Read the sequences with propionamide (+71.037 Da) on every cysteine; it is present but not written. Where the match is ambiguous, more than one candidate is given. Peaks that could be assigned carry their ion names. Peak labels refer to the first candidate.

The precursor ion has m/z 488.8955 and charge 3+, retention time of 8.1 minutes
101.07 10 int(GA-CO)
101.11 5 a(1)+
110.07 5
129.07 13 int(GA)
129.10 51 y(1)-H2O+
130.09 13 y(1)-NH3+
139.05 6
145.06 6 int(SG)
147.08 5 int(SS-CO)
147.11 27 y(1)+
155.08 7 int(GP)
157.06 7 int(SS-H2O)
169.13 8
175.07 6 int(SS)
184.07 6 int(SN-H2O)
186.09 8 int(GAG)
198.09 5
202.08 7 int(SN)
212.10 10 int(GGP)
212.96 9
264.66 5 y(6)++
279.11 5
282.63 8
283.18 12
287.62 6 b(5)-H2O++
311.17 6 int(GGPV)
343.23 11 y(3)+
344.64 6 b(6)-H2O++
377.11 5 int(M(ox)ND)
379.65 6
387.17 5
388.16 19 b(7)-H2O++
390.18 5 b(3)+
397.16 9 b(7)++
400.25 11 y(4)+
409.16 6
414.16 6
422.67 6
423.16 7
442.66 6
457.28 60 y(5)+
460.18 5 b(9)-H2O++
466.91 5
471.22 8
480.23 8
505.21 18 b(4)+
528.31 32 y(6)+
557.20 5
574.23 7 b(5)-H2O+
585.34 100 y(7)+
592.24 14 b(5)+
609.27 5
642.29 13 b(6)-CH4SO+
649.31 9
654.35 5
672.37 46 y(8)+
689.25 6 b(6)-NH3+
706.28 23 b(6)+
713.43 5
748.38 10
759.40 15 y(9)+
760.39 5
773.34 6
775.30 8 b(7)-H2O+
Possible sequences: {"KM(ox)NDSNSSGAGGPVK": "very high"}
Formula: C57H97N19O24S; Calculated monoisotopic mass: 1463.6675 Da; Intensity explained: 78%; Bonds covered: 11 of 14; From protein: Ras-related protein Rab-8B (RAB8B, Q2HJI8); Position in protein: 176-190; Organism: Bos taurus; Neutral mass: 1463.665 Da

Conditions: The biological material was derived from Bos taurus. Recorded for this sample: strain: German Holstein; material: kidney cortex and medulla; medium: total mixed ration, 15% crude protein. The peptides come from proteins digested with trypsin. For these measurements the instrument was Q Exactive HF.